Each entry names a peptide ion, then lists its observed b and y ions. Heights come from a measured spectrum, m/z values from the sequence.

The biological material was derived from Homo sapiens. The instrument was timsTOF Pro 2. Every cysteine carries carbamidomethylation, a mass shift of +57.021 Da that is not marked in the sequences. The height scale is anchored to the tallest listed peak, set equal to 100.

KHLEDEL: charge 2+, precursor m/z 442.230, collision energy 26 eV
- 266.1612 (71) [b2]
- 376.1714 (16) [y3]
- 379.2452 (38) [b3]
- 505.2140 (38) [y4]
- 508.2878 (85) [b4]
- 623.3148 (39) [b5]
- 752.3574 (100) [b6]
- 755.3570 (32) [y6]

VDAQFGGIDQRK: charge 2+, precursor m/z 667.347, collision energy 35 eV
- 215.1026 (37) [b2]
- 286.1397 (34) [b3]
- 303.2139 (28) [y2]
- 414.1983 (35) [b4]
- 431.2725 (27) [y3]
- 546.2994 (26) [y4]
- 561.2667 (38) [b5]
- 618.2882 (25) [b6]
- 659.3835 (22) [y5]
- 675.3097 (43) [b7]
- 716.4050 (19) [y6]
- 773.4265 (100) [y7]
- 903.4207 (14) [b9]
- 920.4948 (61) [y8]
- 1048.5535 (24) [y9]
- 1119.5906 (11) [y10]
- 1234.6174 (9) [y11]

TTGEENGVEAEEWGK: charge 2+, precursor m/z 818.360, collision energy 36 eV
- 389.1667 (80) [b4]
- 390.2136 (30) [y3]
- 518.2093 (67) [b5]
- 519.2562 (77) [y4]
- 632.2522 (71) [b6]
- 648.2988 (17) [y5]
- 689.2737 (57) [b7]
- 719.3359 (59) [y6]
- 788.3421 (59) [b8]
- 848.3785 (100) [y7]
- 917.3847 (52) [b9]
- 947.4469 (26) [y8]
- 1004.4683 (32) [y9]
- 1117.4644 (15) [b11]
- 1118.5112 (18) [y10]
- 1246.5070 (44) [b12]
- 1247.5538 (7) [y11]
- 1376.5964 (33) [y12]
- 1432.5863 (66) [b13]
- 1433.6179 (46) [y13]

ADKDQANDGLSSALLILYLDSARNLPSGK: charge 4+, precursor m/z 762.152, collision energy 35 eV
- 388.2191 (82) [y4]
- 465.2618 (91) [y9^2+]
- 558.2518 (85) [b5]
- 579.3173 (79) [y11^2+]
- 637.2864 (47) [b13^2+]
- 660.8489 (63) [y12^2+]
- 693.8284 (35) [b14^2+]
- 717.3910 (83) [y13^2+]
- 743.3318 (84) [b7]
- 750.3704 (54) [b15^2+]
- 771.4471 (57) [y7]
- 773.9330 (70) [y14^2+]
- 806.9125 (39) [b16^2+]
- 830.4750 (100) [y15^2+]
- 887.0171 (97) [y16^2+]
- 915.3802 (39) [b9]
- 966.0516 (67) [y18^2+]
- 1009.5677 (59) [y19^2+]
- 1028.4644 (61) [b10]
- 1066.1097 (46) [y20^2+]
- 1138.0763 (69) [b22^2+]
- 1273.5656 (45) [b13]